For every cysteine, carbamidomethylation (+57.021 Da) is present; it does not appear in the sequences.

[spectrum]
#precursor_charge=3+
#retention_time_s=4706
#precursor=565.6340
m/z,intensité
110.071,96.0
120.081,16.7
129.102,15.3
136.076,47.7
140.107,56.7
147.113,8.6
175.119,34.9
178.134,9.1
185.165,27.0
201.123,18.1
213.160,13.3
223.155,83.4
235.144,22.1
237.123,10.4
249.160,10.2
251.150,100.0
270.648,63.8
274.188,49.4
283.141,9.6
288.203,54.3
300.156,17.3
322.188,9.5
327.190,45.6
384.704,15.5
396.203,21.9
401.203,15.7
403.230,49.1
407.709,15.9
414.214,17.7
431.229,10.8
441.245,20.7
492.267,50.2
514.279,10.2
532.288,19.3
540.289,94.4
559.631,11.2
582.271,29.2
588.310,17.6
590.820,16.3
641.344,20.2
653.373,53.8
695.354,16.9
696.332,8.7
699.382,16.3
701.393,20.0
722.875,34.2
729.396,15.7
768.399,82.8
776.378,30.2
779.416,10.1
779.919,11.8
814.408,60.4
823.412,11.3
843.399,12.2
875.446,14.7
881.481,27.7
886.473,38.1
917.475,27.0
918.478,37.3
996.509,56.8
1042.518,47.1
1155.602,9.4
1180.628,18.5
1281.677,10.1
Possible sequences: {"HLYTK[+56.0262]DIDIHEVR": 0.90}
Modifications: propionylation on K5 | Formula: C76H119N21O23 | Calculated mass: 1693.8788 Da | Bonds covered: 12 of 12 | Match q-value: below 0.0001 | Taxon: Homo sapiens | Measured neutral mass: 1693.880 Da
Fragment ions:
b2: 251.150
H immonium: 110.071
y4: 540.289
a2: 223.155
y6: 768.399
y4 2+: 270.648
b6: 814.408
y8: 996.509
y5: 653.373
y2: 274.188
y3: 403.230
Y immonium: 136.076
b8: 1042.518
y5 2+: 327.190
y1: 175.119
y11 2+: 722.875
y7: 881.481
b3-H2O: 396.203
y7 2+: 441.245
y10 2+: 641.344
y9: 1180.628
b3: 414.214
internal K[+56.0262]D: 300.156
y9 2+: 590.820
b5: 699.382
b6 2+: 407.709
internal TK[+56.0262]D: 401.203
y6 2+: 384.704
y12 2+ isotope: 779.919
precursor-H2O 3+: 559.631
y12 2+: 779.416
y10: 1281.677
b9: 1155.602

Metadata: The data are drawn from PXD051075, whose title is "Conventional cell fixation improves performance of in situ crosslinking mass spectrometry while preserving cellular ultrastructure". Species listed for the study: Escherichia coli and Homo sapiens. Conditions of this sample: strain: A549; material: cells; treatment: 4% formaldehyde fixation; dose: 1 mM labeling reagent; time: 30 min labeling; medium: Ham's F-12K with 10% FBS. Enzyme: trypsin. Tandem mass spectra were obtained on Orbitrap Eclipse by means of HCD fragmentation.